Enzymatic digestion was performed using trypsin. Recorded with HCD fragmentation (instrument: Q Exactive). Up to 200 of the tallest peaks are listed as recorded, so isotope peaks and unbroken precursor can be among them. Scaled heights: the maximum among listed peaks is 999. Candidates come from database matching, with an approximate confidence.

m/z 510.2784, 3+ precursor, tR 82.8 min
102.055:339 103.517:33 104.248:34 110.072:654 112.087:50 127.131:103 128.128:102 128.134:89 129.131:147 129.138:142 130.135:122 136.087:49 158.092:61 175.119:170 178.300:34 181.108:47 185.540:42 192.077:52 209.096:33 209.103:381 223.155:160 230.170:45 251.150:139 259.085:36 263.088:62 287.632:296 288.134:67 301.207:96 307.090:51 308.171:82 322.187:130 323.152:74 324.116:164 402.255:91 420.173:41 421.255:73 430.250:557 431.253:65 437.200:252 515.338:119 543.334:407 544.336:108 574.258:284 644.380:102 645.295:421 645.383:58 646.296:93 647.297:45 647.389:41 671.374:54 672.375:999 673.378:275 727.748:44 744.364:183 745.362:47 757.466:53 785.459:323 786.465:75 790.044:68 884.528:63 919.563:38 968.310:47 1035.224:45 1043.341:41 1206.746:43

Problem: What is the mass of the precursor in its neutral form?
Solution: Subtract 1.00728 from the m/z and multiply the result by 3: 1527.813 Da.

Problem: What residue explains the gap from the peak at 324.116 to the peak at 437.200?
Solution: The gap comes to 113.084. The residue that fits is leucine or isoleucine (L/I), residue mass 113.084.

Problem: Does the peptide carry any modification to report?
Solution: Yes, it carries a TMT 6/10/11-plex tag on the N-terminus and methylthio (MMTS) blocking on C10.

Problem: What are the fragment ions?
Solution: y1 +R at 175.119 | y2 +C(mmts) at 324.116 | y3 +L at 437.200 | y4 +H at 574.258 | y4++ at 287.632 | y5 +A at 645.295 | y5++ at 323.152 | y6 +V at 744.364 | b1 +(tmt)-A at 301.207 | b2 +E at 430.250 | b3 +L at 543.334 | b4 +E at 672.375 | b5 +L at 785.459 | b6 +V at 884.528 | y1-NH3 at 158.092 | y2-NH3 at 307.090 | y3-NH3 at 420.173 | a2 at 402.255 | a3 at 515.338 | a4 at 644.380 | a5 at 757.466 | internal AH-CO at 181.108 | internal AH at 209.103 | internal HL-CO at 223.155 | internal HL at 251.150 | internal LC(mmts) at 263.088 | internal VAH at 308.171 | internal AHL at 322.187 | internal LVAH at 421.255 | imm E at 102.055 | imm H at 110.072 | imm R-NH3 at 112.087 | intact tag at 230.170 | reporter ion at 127.131 | reporter ion at 128.128 | reporter ion at 128.134 | reporter ion at 129.131 | reporter ion at 129.138 | reporter ion at 130.135 | y4++ isotope at 288.134 | b2 isotope at 431.253 | b3 isotope at 544.336 | a4 isotope at 645.383 | y5 isotope at 646.296 | y5 2nd isotope at 647.297 | b4 isotope at 673.378 | y6 isotope at 745.362 | b5 isotope at 786.465

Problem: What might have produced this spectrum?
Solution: (tmt)-AELELVAHLC(mmts)R
Confidence: very high

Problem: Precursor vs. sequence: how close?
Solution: The theoretical value, m/z 510.2774, yields a relative error of +1.9 ppm.

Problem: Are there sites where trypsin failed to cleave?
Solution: No, none.

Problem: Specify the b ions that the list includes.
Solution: b1, b2, b3, b4, b5 and b6.

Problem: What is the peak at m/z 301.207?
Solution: Peak at m/z 301.207, assigned b1: the first residue (A), charge 1+.